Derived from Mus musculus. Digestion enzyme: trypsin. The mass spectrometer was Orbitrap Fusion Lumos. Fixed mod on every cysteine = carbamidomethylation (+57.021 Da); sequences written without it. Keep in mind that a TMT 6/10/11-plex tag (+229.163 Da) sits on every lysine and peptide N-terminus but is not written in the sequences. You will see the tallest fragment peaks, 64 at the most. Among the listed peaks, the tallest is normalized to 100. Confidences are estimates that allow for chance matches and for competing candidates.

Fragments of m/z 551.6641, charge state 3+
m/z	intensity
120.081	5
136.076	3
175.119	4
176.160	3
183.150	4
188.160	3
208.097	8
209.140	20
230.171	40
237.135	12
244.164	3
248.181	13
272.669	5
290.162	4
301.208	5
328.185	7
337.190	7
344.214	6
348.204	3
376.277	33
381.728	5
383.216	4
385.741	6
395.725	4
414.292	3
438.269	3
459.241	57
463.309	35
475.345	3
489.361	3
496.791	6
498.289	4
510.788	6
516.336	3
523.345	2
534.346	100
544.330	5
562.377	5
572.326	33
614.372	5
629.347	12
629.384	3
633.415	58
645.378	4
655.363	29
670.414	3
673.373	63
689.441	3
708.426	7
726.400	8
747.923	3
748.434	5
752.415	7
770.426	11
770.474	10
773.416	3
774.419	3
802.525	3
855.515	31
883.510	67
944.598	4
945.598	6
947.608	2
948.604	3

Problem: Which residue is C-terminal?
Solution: That is lysine (K).

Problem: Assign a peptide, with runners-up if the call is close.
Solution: NDITPLHVASK (prob. 0.99)

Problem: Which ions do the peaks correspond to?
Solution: y3 at 534.346, b6 at 883.510, b4 at 673.373, y4 at 633.415, b2 at 459.241, tag ion at 230.171, y2 at 463.309, b3 at 572.326, y1 at 376.277, a6 at 855.515, b4-H2O at 655.363, int HV-CO at 209.140, int HV at 237.135, b5 at 770.426, y5 at 770.474, b5-H2O at 752.415, b7++ at 510.788, b1 at 344.214, y5++ at 385.741, a3 at 544.330, a4 at 645.378, y3-H2O at 516.336, int PLH at 348.204

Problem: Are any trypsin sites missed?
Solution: No missed sites.

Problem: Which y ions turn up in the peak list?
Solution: y1, y2, y3, y4 and y5.

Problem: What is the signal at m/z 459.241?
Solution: mz=459.241; ion=b2; description=the first 2 residues (ND), charge 1+